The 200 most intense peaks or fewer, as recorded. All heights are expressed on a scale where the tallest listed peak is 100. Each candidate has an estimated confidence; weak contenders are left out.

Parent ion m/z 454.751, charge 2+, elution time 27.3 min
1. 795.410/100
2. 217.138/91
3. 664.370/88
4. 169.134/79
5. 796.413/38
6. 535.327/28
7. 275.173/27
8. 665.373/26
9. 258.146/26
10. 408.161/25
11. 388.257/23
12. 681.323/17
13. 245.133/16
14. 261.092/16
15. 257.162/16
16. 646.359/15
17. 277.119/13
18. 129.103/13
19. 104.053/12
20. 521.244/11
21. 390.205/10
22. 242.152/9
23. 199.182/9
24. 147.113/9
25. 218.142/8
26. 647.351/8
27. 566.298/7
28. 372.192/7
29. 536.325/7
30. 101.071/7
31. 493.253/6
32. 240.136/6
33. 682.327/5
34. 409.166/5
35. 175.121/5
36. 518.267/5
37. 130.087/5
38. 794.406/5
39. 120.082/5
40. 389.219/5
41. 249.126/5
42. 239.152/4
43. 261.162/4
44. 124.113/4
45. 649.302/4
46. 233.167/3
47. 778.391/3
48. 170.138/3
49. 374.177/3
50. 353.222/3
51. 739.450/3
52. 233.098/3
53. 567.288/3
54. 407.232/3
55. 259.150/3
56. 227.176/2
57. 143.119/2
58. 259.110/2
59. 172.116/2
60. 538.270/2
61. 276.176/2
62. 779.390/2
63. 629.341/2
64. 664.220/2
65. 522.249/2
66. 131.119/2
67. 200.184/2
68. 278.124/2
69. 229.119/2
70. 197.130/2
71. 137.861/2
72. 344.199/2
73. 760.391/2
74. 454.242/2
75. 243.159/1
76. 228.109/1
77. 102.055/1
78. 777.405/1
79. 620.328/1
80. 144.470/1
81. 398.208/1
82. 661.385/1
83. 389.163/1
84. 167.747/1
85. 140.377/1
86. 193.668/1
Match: IMEFLQK
Confidence in the match: 0.99
Also possible: n/a
Intensity explained: 77%; Bonds covered: 6 of 6; Source protein: DUF262 domain-containing protein (SAMN02745219_00395, A0A1M6BD35); Residues the ladder does not order: none
Identified fragments:
mz,ion
147.113,y1
275.173,y2
388.257,y3
535.327,y4
664.370,y5
795.410,y6
398.208,y6^2+
245.133,b2
374.177,b3
521.244,b4
129.103,y1-H2O
130.087,y1-NH3
257.162,y2-H2O
258.146,y2-NH3
646.359,y5-H2O
777.405,y6-H2O
778.391,y6-NH3
217.138,a2
493.253,a4
233.098,int ME-CO
233.167,int FL-CO
242.152,int LQ
249.126,int EF-CO
259.110,int EF-H2O
261.092,int ME
261.162,int FL
277.119,int EF
372.192,int EFL-H2O
389.219,int FLQ
390.205,int EFL
408.161,int MEF
518.267,int EFLQ
101.071,immonium Q
102.055,immonium E
104.053,immonium M
120.082,immonium F
218.142,a2 13C
259.150,y2-NH3 13C
276.176,y2 13C
278.124,int EF 13C
409.166,int MEF 13C
522.249,b4 13C
536.325,y4 13C
665.373,y5 13C
779.390,y6-NH3 13C
796.413,y6 13C

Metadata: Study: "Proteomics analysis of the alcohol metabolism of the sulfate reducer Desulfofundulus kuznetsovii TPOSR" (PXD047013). This one is from Desulfofundulus sp. TPOSR. The sample: strain: TPOSR (DSM 110707); genome: GCF_011393055.1; material: cells; treatment: lactate (20 mM) as electron donor; time: mid-exponential phase. The protein sample was treated with trypsin for digestion. Which instrument and fragmentation? Orbitrap Exploris 480 and HCD.